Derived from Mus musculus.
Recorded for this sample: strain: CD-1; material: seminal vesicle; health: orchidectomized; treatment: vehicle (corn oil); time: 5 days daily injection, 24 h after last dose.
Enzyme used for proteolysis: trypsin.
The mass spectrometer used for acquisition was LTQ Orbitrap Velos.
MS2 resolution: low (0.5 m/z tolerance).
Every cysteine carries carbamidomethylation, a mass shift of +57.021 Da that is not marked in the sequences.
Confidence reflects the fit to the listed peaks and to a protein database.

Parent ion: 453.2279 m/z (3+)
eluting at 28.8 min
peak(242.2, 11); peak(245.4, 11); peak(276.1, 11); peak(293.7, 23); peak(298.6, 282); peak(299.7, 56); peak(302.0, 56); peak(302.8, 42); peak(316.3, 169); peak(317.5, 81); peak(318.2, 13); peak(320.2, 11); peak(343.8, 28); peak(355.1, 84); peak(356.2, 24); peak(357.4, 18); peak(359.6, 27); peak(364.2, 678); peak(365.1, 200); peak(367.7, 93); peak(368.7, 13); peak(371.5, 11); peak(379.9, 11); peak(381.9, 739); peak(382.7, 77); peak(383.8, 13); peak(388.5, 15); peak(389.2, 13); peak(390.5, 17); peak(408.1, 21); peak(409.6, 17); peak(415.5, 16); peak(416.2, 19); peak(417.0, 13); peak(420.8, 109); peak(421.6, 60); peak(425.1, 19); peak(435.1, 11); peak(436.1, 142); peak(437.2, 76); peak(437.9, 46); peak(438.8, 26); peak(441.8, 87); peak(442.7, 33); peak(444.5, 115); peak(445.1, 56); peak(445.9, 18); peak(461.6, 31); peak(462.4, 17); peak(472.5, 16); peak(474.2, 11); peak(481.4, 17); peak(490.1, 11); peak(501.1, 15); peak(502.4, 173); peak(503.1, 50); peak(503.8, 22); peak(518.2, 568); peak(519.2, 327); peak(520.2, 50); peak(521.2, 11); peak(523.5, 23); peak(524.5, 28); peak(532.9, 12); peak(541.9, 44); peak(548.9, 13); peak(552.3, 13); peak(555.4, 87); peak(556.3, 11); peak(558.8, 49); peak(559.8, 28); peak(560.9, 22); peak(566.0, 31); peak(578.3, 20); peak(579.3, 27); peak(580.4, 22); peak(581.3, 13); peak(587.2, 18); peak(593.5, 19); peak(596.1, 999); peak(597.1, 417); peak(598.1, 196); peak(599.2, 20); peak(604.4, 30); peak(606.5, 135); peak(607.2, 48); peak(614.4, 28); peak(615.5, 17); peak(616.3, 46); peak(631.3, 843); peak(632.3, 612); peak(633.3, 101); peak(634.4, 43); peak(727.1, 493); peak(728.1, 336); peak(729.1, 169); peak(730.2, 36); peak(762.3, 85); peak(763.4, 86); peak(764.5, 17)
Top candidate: KLIYIMCCEK
Confidence: secure, 99%
Next best: none in contention
Formula: C59H100N14O16S3; Calculated mass: 1356.6604 Da; Precursor mass error: +1.1 ppm; Share of listed intensity explained: 58%; Bonds covered: 5 of 9; Source protein: Prostate and testis expressed protein 4 (Pate4, Q09098); Measured neutral mass: 1356.662 Da; Order not fixed by the main ion series: K1-I3, C8-K10
What each peak is:
298.6 y4^2
316.3 b5^2
355.1 b3
356.2 b3 M+1
364.2 y5^2
381.9 b6^2
420.8 y6^2
436.1 y3
502.4 y7^2
518.2 b4
596.1 y4
597.1 y4 M+1
606.5 b9^2 or y9-H2O^2
631.3 b5
727.1 y5
762.3 b6